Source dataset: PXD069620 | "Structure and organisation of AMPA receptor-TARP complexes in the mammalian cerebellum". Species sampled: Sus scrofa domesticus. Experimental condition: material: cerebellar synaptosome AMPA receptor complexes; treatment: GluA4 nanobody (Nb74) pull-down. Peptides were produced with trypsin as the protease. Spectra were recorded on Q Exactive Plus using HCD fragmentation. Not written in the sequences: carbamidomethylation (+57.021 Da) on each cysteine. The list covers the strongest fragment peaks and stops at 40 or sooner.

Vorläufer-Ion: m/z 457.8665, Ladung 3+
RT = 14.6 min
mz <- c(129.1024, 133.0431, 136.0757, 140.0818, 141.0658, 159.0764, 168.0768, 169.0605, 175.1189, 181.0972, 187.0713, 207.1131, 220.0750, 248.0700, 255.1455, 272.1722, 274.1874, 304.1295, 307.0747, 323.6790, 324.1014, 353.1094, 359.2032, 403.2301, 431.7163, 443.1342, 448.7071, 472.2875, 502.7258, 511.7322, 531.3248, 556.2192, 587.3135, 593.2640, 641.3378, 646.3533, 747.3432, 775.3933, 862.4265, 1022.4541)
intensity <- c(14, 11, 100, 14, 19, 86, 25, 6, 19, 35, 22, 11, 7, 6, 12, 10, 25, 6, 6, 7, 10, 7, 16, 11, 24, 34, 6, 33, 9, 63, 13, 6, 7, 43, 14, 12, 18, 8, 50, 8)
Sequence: DAYCSEDKEVR (confident)
Modified residues: only the fixed ones | Chemical formula: C55H86N16O23S | Neutral mass: 1370.578 Da
Fragment matches:
| m/z | ion |
|---|---|
| 133.0431 | Imm-C(cam) |
| 136.0757 | Imm-Y |
| 159.0764 | a2 |
| 169.0605 | b2-H2O |
| 175.1189 | y1 |
| 187.0713 | b2 |
| 220.0750 | int CS-CO |
| 248.0700 | int CS |
| 274.1874 | y2 |
| 323.6790 | y5++ |
| 324.1014 | int YC |
| 403.2301 | y3 |
| 431.7163 | y7++ |
| 502.7258 | y8-H2O++ |
| 511.7322 | y8++ |
| 531.3248 | y4 |
| 593.2640 | y9++ |
| 646.3533 | y5 |
| 775.3933 | y6 |
| 862.4265 | y7 |
| 1022.4541 | y8 |